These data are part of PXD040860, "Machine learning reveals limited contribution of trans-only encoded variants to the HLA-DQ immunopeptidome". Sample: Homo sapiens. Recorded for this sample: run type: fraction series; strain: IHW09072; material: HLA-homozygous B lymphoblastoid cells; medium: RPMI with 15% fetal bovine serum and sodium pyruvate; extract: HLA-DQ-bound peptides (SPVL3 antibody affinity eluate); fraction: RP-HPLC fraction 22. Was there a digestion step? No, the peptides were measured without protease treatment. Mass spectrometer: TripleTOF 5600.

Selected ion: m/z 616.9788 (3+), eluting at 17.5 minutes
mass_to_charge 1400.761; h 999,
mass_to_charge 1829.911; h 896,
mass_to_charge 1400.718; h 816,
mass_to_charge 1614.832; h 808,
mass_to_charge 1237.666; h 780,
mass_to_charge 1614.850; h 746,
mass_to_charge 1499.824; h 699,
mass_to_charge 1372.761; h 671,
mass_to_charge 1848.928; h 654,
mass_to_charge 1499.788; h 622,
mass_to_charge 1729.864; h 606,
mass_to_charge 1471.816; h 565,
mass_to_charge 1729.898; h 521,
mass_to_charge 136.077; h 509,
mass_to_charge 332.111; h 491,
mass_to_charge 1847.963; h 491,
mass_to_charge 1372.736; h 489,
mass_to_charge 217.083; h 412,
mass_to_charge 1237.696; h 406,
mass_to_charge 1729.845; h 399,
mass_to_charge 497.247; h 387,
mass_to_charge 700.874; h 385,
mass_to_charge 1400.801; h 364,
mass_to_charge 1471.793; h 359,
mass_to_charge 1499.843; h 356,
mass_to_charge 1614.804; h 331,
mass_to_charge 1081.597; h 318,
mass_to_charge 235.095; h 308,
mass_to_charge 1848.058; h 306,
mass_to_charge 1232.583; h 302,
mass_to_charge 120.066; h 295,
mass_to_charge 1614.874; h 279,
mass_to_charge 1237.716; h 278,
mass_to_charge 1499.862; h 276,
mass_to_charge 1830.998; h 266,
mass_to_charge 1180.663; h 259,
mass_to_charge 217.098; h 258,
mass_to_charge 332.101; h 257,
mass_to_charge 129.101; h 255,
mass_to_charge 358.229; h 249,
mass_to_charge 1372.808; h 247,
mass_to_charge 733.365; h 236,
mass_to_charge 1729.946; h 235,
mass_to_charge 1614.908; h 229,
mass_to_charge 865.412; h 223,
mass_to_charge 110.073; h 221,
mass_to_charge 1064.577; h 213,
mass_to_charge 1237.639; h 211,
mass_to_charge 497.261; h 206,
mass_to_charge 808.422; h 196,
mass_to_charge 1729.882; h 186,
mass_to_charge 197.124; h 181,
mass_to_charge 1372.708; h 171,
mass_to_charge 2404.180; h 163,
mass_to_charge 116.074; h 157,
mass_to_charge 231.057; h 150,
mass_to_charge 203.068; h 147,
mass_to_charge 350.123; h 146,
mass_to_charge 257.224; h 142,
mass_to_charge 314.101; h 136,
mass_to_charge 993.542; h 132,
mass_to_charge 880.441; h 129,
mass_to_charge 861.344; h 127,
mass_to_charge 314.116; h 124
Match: PGRGEPRFIAVGYVDDT (0.98)
Modifications: none | Theoretical neutral mass: 1847.9166 Da | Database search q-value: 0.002 | Order not fixed by the main ion series: P1-E5, P6-A10
Peaks accounted for: 120.066 y1, 136.077 immonium Y, 217.083 y2-H2O, 235.095 y2, 332.111 y3-H2O, 350.123 y3, 497.247 b5, 497.261 b9-NH3^2, 700.874 b13^2, 733.365 b7-NH3, 880.441 b8-NH3, 993.542 b9-NH3, 1064.577 b10-NH3, 1081.597 b10, 1180.663 b11, 1237.639 y11-H2O, 1237.666 b12, 1372.761 a13, 1400.761 b13, 1471.816 a14, 1499.824 b14, 1614.832 b15, 1729.864 b16, 1848.928 p